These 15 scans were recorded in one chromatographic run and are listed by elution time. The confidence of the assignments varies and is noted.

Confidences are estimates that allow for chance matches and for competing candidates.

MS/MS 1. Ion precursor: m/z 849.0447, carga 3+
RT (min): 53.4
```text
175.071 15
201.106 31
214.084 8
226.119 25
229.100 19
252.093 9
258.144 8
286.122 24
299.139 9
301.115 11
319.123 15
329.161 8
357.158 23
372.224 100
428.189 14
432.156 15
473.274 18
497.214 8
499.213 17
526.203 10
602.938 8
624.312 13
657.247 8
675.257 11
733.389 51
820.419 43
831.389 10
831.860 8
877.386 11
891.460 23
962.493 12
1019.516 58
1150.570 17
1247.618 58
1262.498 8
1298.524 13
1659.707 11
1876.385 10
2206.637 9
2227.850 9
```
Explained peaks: 372.22 = y_3, 473.27 = y_4, 733.39 = y_6, 820.42 = y_7, 891.46 = y_8, 962.49 = y_9, 1019.52 = y_10, 1150.57 = y_11, 1247.62 = y_12, 624.31 = y_12^2+, 175.07 = b_2, 319.12 = b_4, 1298.52 = b_15, 258.14 = y_2-NH3, 214.08 = b_3-H2O, 301.12 = b_4-H2O, 432.16 = b_5-H2O, 201.11 = PM-CO internal, 226.12 = PQ internal, 229.10 = PM internal, 286.12 = PMG internal, 357.16 = APMG internal
Leading candidate: SSGSMSSSPSSSGTAPMGAASPYTPQK [90%]
Monoisotopic mass: 2544.1108 Da; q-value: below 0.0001; Taxon: Cupriavidus metallidurans

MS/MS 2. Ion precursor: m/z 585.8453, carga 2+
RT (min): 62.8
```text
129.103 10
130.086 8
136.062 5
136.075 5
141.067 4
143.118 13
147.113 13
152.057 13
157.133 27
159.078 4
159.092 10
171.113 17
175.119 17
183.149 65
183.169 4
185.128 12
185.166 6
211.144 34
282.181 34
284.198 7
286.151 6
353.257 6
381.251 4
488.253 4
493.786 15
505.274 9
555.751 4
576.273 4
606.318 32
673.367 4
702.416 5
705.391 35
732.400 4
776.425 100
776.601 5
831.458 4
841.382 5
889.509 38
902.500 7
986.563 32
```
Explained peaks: 175.12 = y_1, 505.27 = y_4, 606.32 = y_5, 705.39 = y_6, 776.43 = y_7, 889.51 = y_8, 986.56 = y_9, 493.79 = y_9^2+, 185.13 = b_2, 282.18 = b_3, 286.15 = y_2-NH3, 157.13 = a_2, 143.12 = AV-CO internal, 171.11 = AV internal, 183.15 = LP-CO internal, 211.14 = LP internal, 284.20 = LAV internal, 381.25 = PLAV internal
Leading candidate: ALPLAVTTTQR [99%]
Monoisotopic mass: 1169.6768 Da; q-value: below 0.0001; Taxon: Cupriavidus metallidurans

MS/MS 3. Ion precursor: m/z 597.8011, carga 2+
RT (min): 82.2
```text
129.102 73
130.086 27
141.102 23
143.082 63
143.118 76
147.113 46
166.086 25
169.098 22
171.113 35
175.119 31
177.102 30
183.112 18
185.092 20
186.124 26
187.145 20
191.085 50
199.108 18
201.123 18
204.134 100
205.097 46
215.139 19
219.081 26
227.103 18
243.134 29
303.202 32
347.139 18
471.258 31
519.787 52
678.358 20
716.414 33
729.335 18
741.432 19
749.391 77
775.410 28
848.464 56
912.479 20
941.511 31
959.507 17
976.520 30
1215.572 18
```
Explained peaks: 175.12 = y_1, 678.36 = y_5, 749.39 = y_6, 848.46 = y_7, 976.52 = y_8, 219.08 = b_2, 347.14 = b_3, 191.09 = a_2
Leading candidate: SMQVANFLER [99%]
Monoisotopic mass: 1193.5863 Da; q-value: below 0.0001; Taxon: Cupriavidus metallidurans

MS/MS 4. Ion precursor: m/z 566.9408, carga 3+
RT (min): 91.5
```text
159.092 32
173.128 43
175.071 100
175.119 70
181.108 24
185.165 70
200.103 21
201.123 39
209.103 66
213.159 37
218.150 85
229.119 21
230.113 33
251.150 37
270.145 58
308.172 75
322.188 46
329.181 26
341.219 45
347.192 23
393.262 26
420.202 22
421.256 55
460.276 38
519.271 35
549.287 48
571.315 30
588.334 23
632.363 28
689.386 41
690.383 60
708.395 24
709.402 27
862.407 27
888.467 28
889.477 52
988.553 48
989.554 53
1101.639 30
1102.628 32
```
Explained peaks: 175.12 = y_1, 420.20 = y_3, 519.27 = y_4, 862.41 = y_7, 308.17 = y_5-NH3^2+, 159.09 = imm(W)
Leading candidate: HPVIGWM(ox)DDLVNMR [90%]
Monoisotopic mass: 1697.8018 Da; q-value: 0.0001; Taxon: Cupriavidus metallidurans
Looks chimeric with: SSLVAHLVAQTQLEAK, charge 3, m/z 565.65; its peaks: 175.07 = b_2, 218.15 = y_2, 347.19 = y_3, 460.28 = y_4, 588.33 = y_5, 689.39 = y_6

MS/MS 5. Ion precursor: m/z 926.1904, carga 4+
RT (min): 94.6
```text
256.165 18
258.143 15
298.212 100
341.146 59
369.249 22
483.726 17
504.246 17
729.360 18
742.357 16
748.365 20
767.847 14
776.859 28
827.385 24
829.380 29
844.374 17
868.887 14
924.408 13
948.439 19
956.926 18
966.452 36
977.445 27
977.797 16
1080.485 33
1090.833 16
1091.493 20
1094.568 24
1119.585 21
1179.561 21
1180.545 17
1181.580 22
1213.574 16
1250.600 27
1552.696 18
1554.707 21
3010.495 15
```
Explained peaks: 742.36 = y_5, 829.38 = y_6, 966.45 = y_7, 483.73 = y_7^2+, 1080.49 = y_8, 1179.56 = y_9, 1250.60 = y_10, 1552.70 = y_14, 776.86 = y_14^2+, 827.39 = y_15^2+, 1554.71 = y_27^2+, 298.21 = b_3, 369.25 = b_4, 948.44 = y_7-H2O, 767.85 = y_14-H2O^2+, 341.15 = PAGD internal, 504.25 = DPYK internal
Leading candidate: AILAPAGDPYKDPM(ox)FGIQM(ox)TGGSTAVNHSFEQYR [90%]
Monoisotopic mass: 3700.7290 Da; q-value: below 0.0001; Taxon: Cupriavidus metallidurans

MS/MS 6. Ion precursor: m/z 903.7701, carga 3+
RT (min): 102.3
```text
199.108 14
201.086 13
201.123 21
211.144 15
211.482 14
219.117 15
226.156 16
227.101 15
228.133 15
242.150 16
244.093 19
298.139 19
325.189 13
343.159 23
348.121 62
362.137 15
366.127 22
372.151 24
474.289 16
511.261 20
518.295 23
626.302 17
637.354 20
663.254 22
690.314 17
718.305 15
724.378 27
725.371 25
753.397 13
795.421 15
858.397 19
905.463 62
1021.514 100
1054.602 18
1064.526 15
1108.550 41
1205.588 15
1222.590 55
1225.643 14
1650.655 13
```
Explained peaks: 474.29 = y_4, 637.35 = y_5, 724.38 = y_6, 795.42 = y_7, 1021.51 = y_9, 511.26 = y_9^2+, 1108.55 = y_10, 1222.59 = y_11, 201.09 = b_2, 348.12 = b_3, 718.31 = b_7, 690.31 = a_7, 199.11 = PE-CO internal, 227.10 = PE internal, 228.13 = IN internal, 242.15 = LQ internal, 244.09 = GAD internal, 298.14 = PEA internal, 343.16 = DIN internal, 362.14 = M(ox)VD internal, 366.13 = SYD internal, 372.15 = QGAD internal, 663.25 = PEASYD internal
Leading candidate: AEM(ox)VDGVATLQGADINSPEASYDLVK [90%]
Monoisotopic mass: 2708.2851 Da; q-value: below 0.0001; Taxon: Cupriavidus metallidurans

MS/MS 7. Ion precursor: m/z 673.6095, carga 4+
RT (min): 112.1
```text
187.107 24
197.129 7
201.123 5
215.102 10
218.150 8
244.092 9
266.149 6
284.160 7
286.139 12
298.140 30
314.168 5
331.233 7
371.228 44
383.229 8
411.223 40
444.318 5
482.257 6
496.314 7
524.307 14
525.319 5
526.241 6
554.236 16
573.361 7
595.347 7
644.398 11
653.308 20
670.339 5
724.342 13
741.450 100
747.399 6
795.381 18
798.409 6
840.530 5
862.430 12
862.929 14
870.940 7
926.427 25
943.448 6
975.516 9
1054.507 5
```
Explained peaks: 218.15 = y_2, 331.23 = y_3, 444.32 = y_4, 573.36 = y_5, 644.40 = y_6, 741.45 = y_7, 371.23 = y_7^2+, 215.10 = b_2, 286.14 = b_3, 554.24 = b_5, 653.31 = b_6, 724.34 = b_7, 795.38 = b_8, 926.43 = b_9, 1054.51 = b_10, 862.43 = b_17^2+, 201.12 = y_2-NH3, 187.11 = a_2, 526.24 = a_5, 197.13 = PV internal, 244.09 = DQ internal, 266.15 = PVS-H2O internal, 284.16 = PVS internal, 298.14 = PAE internal, 314.17 = AEL internal, 411.22 = PAEL internal, 524.31 = PAELI internal, 595.35 = PAELIA internal, 862.93 = b_17^2+ iso1
Leading candidate: DVAMHVAAMKPVSLSADQVPAELIAK [99%]
Monoisotopic mass: 2690.4135 Da; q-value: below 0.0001; Taxon: Cupriavidus metallidurans

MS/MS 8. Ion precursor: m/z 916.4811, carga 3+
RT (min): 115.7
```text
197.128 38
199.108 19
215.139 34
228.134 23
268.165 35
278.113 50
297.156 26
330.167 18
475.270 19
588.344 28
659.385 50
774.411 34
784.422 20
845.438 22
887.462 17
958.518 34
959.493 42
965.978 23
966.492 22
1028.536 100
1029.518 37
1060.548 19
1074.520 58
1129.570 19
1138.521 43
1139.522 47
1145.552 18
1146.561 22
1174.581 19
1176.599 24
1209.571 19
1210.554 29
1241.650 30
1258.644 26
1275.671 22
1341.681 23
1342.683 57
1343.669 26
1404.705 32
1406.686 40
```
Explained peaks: 475.27 = y_4, 588.34 = y_5, 659.39 = y_6, 958.52 = y_9, 887.46 = y_25^3+, 1176.60 = b_11, 1275.67 = b_12
Leading candidate: SMPTAPHEVLLVIDANTGQNALAQTR [60%]

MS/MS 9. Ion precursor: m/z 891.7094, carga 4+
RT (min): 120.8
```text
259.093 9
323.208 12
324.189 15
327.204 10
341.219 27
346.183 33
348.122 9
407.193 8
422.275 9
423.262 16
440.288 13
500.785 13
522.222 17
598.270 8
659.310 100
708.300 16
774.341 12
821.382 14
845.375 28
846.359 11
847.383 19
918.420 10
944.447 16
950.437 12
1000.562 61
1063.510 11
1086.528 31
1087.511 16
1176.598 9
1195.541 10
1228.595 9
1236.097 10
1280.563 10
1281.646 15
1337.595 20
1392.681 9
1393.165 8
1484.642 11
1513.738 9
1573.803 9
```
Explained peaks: 346.18 = y_3, 659.31 = y_6, 774.34 = y_7, 845.38 = y_8, 944.45 = y_9, 1195.54 = y_12, 598.27 = y_12^2+, 1484.64 = y_15, 1086.53 = y_22^2+, 1236.10 = y_25^2+, 1392.68 = y_29^2+, 341.22 = b_3, 440.29 = b_4, 1063.51 = y_10-H2O, 323.21 = b_3-H2O, 324.19 = b_3-NH3, 422.28 = b_4-H2O, 423.26 = b_4-NH3, 327.20 = VLN internal
Leading candidate: QIVVLNIGANAGLEPGHVLALSSDGGHVADPTDGNR [90%]
Monoisotopic mass: 3562.8128 Da; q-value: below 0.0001; Taxon: Cupriavidus metallidurans
Looks chimeric with: EEWGGC(cam)LELWDMEK, charge 2, m/z 891.38; its peaks: 259.09 = b_2, 407.19 = y_3, 522.22 = y_4, 708.30 = y_5, 821.38 = y_6, 950.44 = y_7, 1280.56 = y_10, 1337.60 = y_11

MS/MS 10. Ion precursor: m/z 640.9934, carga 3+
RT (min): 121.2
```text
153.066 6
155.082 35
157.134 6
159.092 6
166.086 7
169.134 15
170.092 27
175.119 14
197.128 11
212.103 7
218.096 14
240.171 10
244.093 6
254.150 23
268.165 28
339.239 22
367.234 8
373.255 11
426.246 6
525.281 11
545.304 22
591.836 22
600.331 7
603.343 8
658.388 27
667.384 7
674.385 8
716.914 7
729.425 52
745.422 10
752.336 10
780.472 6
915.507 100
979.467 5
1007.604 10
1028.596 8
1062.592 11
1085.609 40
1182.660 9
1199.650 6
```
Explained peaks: 603.34 = y_6, 674.39 = y_7, 745.42 = y_8, 1062.59 = y_11, 1199.65 = y_12, 600.33 = y_12^2+, 218.10 = a_2
Leading candidate: NMDTFIHFGIAAGSQALK [90%]
Monoisotopic mass: 1919.9564 Da; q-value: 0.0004; Taxon: Cupriavidus metallidurans
Looks chimeric with: VPGIWAIGDVVR, charge 2, m/z 641.37; its peaks: 175.12 = y_1, 197.13 = b_2, 254.15 = b_3, 367.23 = b_4, 373.26 = y_3, 545.30 = y_5, 658.39 = y_6, 729.43 = y_7, 915.51 = y_8, 1085.61 = y_10, 1182.66 = y_11

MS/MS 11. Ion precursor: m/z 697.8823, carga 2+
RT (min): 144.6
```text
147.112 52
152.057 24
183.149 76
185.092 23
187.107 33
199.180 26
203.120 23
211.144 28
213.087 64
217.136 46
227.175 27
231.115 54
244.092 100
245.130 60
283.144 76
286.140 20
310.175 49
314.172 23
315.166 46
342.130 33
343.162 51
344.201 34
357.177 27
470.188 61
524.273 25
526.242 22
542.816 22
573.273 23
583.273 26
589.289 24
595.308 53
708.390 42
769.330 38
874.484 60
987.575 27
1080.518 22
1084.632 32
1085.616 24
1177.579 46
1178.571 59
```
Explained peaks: 147.11 = y_1, 874.48 = y_8, 987.58 = y_9, 1084.63 = y_10, 542.82 = y_10^2+, 283.14 = a_2
Leading candidate: FYPIDEALSLVK [90%]
Monoisotopic mass: 1393.7493 Da; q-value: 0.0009; Taxon: Cupriavidus metallidurans
Looks chimeric with: GADVVMILLPDEQIADVYK, charge 3, m/z 697.04; its peaks: 244.09 = b_3, 310.18 = y_2, 343.16 = b_4, 524.27 = y_4, 573.27 = b_6, 595.31 = y_5, 708.39 = y_6, 1080.52 = y_9, 1177.58 = y_10

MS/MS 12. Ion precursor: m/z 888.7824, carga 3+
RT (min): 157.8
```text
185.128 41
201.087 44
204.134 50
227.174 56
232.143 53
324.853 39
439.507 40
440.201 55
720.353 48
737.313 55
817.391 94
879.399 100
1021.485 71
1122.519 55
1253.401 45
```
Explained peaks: 232.14 = y_2, 817.39 = y_7, 1021.49 = y_9, 1122.52 = y_10, 227.17 = b_2
Leading candidate: LLAEAGLPVTEVADYTGFPEMLDGR [60%]

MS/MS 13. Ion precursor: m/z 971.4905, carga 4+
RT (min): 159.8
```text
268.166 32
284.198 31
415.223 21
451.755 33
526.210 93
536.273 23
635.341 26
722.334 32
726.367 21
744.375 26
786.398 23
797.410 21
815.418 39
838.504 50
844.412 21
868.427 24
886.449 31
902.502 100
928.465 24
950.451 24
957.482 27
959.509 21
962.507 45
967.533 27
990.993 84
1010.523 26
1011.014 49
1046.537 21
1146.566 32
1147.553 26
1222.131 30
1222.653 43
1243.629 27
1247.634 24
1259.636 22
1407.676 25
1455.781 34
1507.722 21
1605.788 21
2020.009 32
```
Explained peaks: 536.27 = y_4, 635.34 = y_5, 902.50 = y_8, 451.76 = y_8^2+, 1146.57 = y_10, 1259.64 = y_11, 1455.78 = y_13, 990.99 = y_18^2+, 928.47 = y_36^4+, 415.22 = b_4, 744.38 = b_7, 815.42 = b_8, 886.45 = b_9, 957.48 = b_10, 1243.63 = b_14, 838.50 = y_8-CH4SO, 268.17 = b_3-H2O, 726.37 = b_7-H2O, 797.41 = b_8-H2O, 868.43 = b_9-H2O, 526.21 = PPDTD internal
Leading candidate: ATLESELAAATAGGVTSLVC(cam)PPDTDPVLDEPGLVEM(ox)LK [90%]
Monoisotopic mass: 3881.9166 Da; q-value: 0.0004; Taxon: Cupriavidus metallidurans

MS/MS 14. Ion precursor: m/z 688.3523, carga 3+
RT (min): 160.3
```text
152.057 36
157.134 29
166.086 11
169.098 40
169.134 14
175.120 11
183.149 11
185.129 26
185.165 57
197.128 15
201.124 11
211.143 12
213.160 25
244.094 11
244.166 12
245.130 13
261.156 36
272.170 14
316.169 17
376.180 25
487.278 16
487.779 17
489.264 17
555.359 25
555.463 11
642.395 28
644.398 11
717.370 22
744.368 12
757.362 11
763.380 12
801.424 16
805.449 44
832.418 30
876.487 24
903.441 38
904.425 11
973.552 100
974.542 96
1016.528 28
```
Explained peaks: 261.16 = y_3, 376.18 = y_4, 489.26 = y_5, 717.37 = y_7, 832.42 = y_8, 903.44 = y_9, 1016.53 = y_10, 213.16 = b_2, 801.42 = b_8, 185.17 = a_2, 316.17 = PFA internal
Leading candidate: LVGDTPFAVM(ox)LADDLLDGGK [90%]
Monoisotopic mass: 2062.0293 Da; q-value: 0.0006; Taxon: Cupriavidus metallidurans

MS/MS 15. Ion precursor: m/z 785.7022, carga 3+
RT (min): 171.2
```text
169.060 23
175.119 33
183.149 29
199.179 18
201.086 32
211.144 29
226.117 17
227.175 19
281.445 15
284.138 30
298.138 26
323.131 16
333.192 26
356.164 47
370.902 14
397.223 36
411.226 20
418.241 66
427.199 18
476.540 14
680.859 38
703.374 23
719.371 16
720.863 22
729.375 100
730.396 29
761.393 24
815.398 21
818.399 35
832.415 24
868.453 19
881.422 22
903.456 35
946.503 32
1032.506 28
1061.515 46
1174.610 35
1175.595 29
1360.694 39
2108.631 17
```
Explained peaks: 333.19 = y_2, 761.39 = y_6, 832.42 = y_7, 903.46 = y_8, 1032.51 = y_9, 356.16 = b_3, 427.20 = b_4, 815.40 = y_7-NH3
Leading candidate: (pyro)-QMLAEGNPAELWEAAGEELWK [90%]
Monoisotopic mass: 2354.0889 Da; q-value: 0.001; Taxon: Cupriavidus metallidurans

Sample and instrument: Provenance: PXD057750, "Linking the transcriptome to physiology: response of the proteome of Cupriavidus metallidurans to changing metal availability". Source species: Cupriavidus metallidurans CH34. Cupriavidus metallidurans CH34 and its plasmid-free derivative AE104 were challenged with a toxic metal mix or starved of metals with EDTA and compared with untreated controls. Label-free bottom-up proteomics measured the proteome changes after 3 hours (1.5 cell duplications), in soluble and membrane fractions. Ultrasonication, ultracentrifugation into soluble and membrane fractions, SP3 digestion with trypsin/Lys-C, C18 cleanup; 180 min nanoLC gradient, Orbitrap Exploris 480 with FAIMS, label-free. Sample conditions: medium: Tris-buffered mineral salt medium with sodium gluconate. Cleavage enzyme: trypsin. Fragmentation by HCD; spectra measured on Orbitrap Exploris 480.